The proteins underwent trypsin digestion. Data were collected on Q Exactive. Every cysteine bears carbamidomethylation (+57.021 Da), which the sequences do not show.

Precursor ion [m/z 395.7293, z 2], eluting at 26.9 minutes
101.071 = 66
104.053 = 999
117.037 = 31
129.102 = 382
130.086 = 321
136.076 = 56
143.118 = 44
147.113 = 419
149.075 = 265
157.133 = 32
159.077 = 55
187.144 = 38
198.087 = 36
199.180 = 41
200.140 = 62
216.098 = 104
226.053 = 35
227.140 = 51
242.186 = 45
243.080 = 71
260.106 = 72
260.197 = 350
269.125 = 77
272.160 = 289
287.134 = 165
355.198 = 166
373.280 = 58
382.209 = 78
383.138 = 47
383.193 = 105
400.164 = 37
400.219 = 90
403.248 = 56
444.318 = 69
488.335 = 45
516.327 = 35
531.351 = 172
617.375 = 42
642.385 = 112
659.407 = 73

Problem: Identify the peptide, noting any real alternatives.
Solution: MQSAIIK
Estimated probability: 0.99

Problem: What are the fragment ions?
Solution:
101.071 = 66 [immonium Q]
104.053 = 999 [immonium M]
117.037 = 31 [?]
129.102 = 382 [y1-18]
130.086 = 321 [y1-17]
136.076 = 56 [?]
143.118 = 44 [?]
147.113 = 419 [y1]
149.075 = 265 [?]
157.133 = 32 [?]
159.077 = 55 [internal-SA]
187.144 = 38 [?]
198.087 = 36 [internal-QS-18]
199.180 = 41 [?]
200.140 = 62 [?]
216.098 = 104 [internal-QS]
226.053 = 35 [?]
227.140 = 51 [?]
242.186 = 45 [y2-18]
243.080 = 71 [b2-17]
260.106 = 72 [b2]
260.197 = 350 [y2]
269.125 = 77 [internal-QSA-18]
272.160 = 289 [internal-SAI]
287.134 = 165 [internal-QSA]
355.198 = 166 [?]
373.280 = 58 [y3]
382.209 = 78 [?]
383.138 = 47 [?]
383.193 = 105 [?]
400.164 = 37 [b4-18]
400.219 = 90 [internal-QSAI]
403.248 = 56 [?]
444.318 = 69 [y4]
488.335 = 45 [?]
516.327 = 35 [?]
531.351 = 172 [y5]
617.375 = 42 [?]
642.385 = 112 [y6-17]
659.407 = 73 [y6]

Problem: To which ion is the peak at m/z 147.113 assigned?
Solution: Ion: y1. m/z: 147.113. Corresponds to the last residue (K), charge 1+.

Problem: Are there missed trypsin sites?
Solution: Zero missed sites.

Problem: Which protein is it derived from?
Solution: Penicillin-binding protein activator LpoB (FUT82_13795, A0AAE6M7N8, Treponema phagedenis), residues 97 to 103; number of other genes with the same peptide: 1.